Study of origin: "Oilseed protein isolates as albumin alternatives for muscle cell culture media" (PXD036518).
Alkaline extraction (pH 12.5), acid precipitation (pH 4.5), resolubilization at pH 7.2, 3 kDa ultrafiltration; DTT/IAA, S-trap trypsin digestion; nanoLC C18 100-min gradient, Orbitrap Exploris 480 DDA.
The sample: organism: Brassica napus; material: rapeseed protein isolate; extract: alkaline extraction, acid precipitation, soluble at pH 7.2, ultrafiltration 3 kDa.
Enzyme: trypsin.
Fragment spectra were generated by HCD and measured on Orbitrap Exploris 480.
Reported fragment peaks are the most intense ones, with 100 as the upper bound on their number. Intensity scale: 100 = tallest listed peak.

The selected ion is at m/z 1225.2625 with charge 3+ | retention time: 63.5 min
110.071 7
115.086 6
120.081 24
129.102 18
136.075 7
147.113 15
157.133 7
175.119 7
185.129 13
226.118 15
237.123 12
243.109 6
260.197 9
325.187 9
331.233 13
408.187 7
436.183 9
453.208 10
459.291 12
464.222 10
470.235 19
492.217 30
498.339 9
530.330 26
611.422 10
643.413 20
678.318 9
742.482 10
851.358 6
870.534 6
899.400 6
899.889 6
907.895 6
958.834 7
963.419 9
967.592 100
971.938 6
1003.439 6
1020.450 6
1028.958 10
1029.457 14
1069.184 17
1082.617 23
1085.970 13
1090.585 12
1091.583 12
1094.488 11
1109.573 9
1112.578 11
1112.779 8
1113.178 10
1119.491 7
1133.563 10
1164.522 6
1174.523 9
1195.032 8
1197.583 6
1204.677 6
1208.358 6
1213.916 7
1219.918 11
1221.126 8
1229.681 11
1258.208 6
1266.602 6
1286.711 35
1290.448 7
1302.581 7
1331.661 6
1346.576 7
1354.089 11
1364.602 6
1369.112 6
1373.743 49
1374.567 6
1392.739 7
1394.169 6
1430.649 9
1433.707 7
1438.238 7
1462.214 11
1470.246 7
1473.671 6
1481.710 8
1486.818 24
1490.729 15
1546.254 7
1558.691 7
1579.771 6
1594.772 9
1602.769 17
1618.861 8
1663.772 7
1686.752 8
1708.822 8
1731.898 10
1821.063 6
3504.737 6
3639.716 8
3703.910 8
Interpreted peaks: none
Possible identities: no reliable match
Measured neutral mass: 3672.766 Da